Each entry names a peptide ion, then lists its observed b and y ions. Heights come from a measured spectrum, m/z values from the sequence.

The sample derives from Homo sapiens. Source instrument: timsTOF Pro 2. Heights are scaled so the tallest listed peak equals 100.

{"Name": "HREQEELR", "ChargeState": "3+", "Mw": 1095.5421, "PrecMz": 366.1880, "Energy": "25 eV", "productMz": [288.203,294.167,340.659,405.180,417.246,423.210,480.249,546.288,551.268,809.354], "i": [46,69,92,71,68,81,20,100,43,51], "label": ["y2","b2","b5^2","b6^2","y3","b3","y7^2","y4","b4","b6"]}

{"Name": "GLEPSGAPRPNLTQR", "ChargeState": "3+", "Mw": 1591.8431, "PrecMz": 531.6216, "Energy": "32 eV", "productMz": [404.225,433.230,491.283,517.309,526.802,538.778,555.312,598.828,631.352,647.355,709.352,711.876,728.405,1052.596], "i": [8,10,16,11,22,15,19,36,12,100,10,27,8,8], "label": ["y3","b9^2","y8^2","y4","y9^2","b11^2","y10^2","y11^2","y5","y12^2","b8","y13^2","y6","y9"]}

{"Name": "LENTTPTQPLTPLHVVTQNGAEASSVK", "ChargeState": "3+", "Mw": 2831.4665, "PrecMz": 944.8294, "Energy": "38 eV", "productMz": [333.213,559.272,748.384,818.936,871.478,974.529,982.484,1137.608,1188.132], "i": [70,81,39,91,100,53,49,72,75], "label": ["y3","b5","y8","y16^2","b16^2","y19^2","b9","y22^2","y23^2"]}

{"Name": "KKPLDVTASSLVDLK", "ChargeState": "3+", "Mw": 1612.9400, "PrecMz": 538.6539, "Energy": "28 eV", "productMz": [474.292,587.376,674.408,761.440,832.477,933.525], "i": [47,14,80,100,58,82], "label": ["y4","y5","y6","y7","y8","y9"]}

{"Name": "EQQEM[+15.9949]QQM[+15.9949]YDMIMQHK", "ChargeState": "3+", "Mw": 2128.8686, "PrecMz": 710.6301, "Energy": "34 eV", "productMz": [394.201,412.230,451.715,515.210,543.271,606.764,656.355,662.245,670.793,734.823,787.395,790.304,808.340,872.862,902.422,918.362,936.891,1065.398,1065.486,1212.521,1340.580], "i": [78,44,62,47,100,43,14,13,40,45,34,24,49,40,38,42,10,25,25,25,20], "label": ["y6^2","y3","y7^2","b4","y4","y9^2","y5","b5","y10^2","y11^2","y6","b6","y12^2","y13^2","y7","b7","y14^2","b8","y8","y9","y10"]}

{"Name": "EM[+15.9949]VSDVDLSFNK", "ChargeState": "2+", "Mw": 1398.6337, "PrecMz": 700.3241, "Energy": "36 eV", "productMz": [277.085,376.154,408.224,495.256,578.213,608.340,677.281,723.367,822.436,905.392,937.463,1024.495,1123.563], "i": [54,75,35,72,48,63,38,48,100,47,60,56,39], "label": ["b2","b3","y3","y4","b5","y5","b6","y6","y7","b8","y8","y9","y10"]}

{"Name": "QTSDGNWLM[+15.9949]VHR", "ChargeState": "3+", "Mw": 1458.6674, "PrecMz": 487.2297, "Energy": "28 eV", "productMz": [312.178,336.187,411.246,514.758,558.282,572.272,603.237,615.788,666.312,671.366,789.316,857.445,902.400,1143.536], "i": [58,92,58,59,67,97,28,60,76,82,40,100,49,31], "label": ["y2","y5^2","y3","y8^2","y4","y9^2","b6","y10^2","y11^2","y5","b7","y6","b8","y9"]}

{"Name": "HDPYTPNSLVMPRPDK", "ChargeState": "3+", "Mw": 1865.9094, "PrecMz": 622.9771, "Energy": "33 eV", "productMz": [253.093,413.180,515.294,578.811,612.346,614.257,743.387,807.919,825.353,842.455,912.385,1042.571], "i": [20,44,88,85,74,100,97,45,59,59,49,42], "label": ["b2","b7^2","y4","y10^2","y5","b5","y6","y14^2","b7","y7","b8","y9"]}

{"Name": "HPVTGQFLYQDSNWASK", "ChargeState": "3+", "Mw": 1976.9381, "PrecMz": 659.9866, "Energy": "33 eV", "productMz": [305.182,310.661,435.235,468.215,492.257,522.269,549.746,620.315,687.328,692.336,767.383,807.363,880.468,935.422,1098.485], "i": [35,100,47,44,31,67,12,50,50,87,86,56,38,45,38], "label": ["y3","b6^2","b4","y8^2","b5","b9^2","y9^2","b6","b12^2","y6","b7","y7","b8","y8","y9"]}

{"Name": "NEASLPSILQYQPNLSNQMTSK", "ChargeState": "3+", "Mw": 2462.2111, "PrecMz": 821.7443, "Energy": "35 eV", "productMz": [234.145,335.193,402.162,466.233,515.246,560.277,594.292,624.306,699.331,705.838,795.367,812.415,826.409,974.993,1053.557,1119.546], "i": [38,36,37,45,49,78,61,48,49,47,47,100,52,44,27,54], "label": ["y2","y3","b4","y4","b5","y10^2","y5","y11^2","b7","y12^2","y7","b8","y14^2","y17^2","b10","y10"]}